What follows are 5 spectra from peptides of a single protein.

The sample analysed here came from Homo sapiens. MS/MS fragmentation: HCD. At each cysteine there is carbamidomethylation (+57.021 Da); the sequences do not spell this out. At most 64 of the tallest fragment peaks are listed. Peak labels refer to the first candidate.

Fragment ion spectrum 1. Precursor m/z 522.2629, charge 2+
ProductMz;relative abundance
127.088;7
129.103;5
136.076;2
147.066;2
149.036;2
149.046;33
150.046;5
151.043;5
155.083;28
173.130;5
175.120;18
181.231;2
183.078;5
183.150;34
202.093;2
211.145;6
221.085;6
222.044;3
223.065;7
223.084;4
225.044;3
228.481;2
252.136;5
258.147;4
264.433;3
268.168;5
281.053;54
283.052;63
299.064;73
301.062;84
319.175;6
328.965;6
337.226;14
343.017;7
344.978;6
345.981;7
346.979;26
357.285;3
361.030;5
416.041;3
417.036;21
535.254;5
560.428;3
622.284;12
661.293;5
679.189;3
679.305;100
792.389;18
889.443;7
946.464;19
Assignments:
175.12	y1
319.18	y3
535.25	y5
622.28	y6
679.31	y7
792.39	y8
889.44	y9
946.46	y10
155.08	b2
252.14	b3
661.29	y7-H2O
127.09	a2
258.15	int(LGS)
268.17	int(GPL)
ID: PGPLGSSEGSR
Estimated probability: 0.99

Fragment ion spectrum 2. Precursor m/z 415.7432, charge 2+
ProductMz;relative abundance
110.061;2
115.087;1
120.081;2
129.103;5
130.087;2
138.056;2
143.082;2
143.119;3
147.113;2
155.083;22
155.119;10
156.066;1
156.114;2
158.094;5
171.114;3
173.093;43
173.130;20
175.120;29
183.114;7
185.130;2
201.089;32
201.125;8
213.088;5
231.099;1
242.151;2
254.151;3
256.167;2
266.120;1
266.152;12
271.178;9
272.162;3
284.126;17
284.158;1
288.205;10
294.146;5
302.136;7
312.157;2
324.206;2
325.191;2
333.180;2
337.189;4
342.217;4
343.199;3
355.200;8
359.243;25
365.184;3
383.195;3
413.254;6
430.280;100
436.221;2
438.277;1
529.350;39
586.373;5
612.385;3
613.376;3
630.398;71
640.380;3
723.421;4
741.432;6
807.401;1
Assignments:
175.12	y1
288.21	y2
359.24	y3
430.28	y4
529.35	y5
630.40	y6
201.09	b2
302.14	b3
158.09	y1-NH3
271.18	y2-NH3
342.22	y3-NH3
413.25	y4-NH3
612.39	y6-H2O
613.38	y6-NH3
741.43	y7-H2O
284.13	b3-H2O
383.20	b4-H2O
173.09	a2
115.09	int(AA-CO)
143.08	int(AA)
143.12	int(VA-CO)
171.11	int(VA)
173.13	int(TV-CO)
183.11	int(TV-H2O)
185.13	int(AL)
201.13	int(TV)
213.09	int(ET-H2O)
231.10	int(ET)
242.15	int(VAA)
254.15	int(TVA-H2O)
256.17	int(AAL)
272.16	int(TVA)
343.20	int(TVAA)
ID: AETVAALR
Estimated probability: 0.99

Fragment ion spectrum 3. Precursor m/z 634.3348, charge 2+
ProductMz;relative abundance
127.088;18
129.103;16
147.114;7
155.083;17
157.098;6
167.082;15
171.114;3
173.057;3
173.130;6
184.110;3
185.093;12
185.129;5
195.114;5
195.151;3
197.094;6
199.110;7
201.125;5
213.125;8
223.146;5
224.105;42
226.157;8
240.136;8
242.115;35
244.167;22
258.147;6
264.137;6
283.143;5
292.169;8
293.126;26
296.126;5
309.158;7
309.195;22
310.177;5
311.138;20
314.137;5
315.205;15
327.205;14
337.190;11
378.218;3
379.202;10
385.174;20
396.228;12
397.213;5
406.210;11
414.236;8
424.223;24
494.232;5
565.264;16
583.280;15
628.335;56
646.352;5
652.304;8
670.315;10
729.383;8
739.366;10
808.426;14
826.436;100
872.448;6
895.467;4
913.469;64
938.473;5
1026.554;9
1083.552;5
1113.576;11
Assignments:
147.11	y1
244.17	y2
315.21	y3
628.34	y6
729.38	y7
826.44	y8
913.47	y9
1026.55	y10
155.08	b2
242.12	b3
129.10	y1-H2O
226.16	y2-H2O
808.43	y8-H2O
224.11	b3-H2O
337.19	b4-H2O
424.22	b5-H2O
127.09	a2
157.10	int(PS-CO)
167.08	int(PS-H2O)
171.11	int(PT-CO)
173.13	int(SL-CO)
185.09	int(PS)
199.11	int(PT)
201.13	int(SL)
296.13	int(PSE-H2O)
314.14	int(PSE)
385.17	int(PSEA)
583.28	int(PTPSEA)
ID: GPSLSPTPSEAPK
Estimated probability: 0.99

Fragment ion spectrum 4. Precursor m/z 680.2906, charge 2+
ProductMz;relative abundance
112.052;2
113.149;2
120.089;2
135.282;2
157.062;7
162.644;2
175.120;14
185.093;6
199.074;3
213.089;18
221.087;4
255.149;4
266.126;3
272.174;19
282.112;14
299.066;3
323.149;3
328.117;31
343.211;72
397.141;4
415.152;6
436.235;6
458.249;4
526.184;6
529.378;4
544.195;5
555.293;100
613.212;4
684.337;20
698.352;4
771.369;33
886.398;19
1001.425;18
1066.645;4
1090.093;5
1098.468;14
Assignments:
175.12	y1
272.17	y2
343.21	y3
555.29	y5
684.34	y6
771.37	y7
886.40	y8
1001.43	y9
255.15	y2-NH3
157.06	b2-H2O
185.09	int(SP)
213.09	int(PD)
328.12	int(PDD)
415.15	int(SPDD)
544.20	int(PDDSE)
ID: SSSPDDSEPDAPR
Estimated probability: 0.99

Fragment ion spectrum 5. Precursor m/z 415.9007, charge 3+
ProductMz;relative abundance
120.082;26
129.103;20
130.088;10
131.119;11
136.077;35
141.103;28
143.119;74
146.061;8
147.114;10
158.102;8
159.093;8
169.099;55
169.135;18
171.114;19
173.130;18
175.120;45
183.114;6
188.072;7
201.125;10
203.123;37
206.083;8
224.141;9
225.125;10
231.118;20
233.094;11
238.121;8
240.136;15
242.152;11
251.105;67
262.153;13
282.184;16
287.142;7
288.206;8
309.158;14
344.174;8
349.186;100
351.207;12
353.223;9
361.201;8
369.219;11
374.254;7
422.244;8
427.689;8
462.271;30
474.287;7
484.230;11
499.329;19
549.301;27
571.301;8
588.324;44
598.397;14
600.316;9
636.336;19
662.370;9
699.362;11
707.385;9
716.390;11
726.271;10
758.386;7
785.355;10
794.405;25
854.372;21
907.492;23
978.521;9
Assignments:
175.12	y1
262.15	y2
349.19	y3
462.27	y4
549.30	y5
636.34	y6
794.41	y8
907.49	y9
978.52	y10
171.11	b2
143.12	a2
282.18	int(PAL)
369.22	int(PALS)
ID: AVPALSASSLSSR
Estimated probability: 0.99

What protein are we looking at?
Zinc finger protein 692 (ZNF692, Q9BU19).

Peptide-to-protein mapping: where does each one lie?
GPSLSPTPSEAPK (123-135), SSSPDDSEPDAPR (215-227), AVPALSASSLSSR (254-266), AETVAALR (440-447), PGPLGSSEGSR (495-505).

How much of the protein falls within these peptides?
58 out of 519 residues (11%).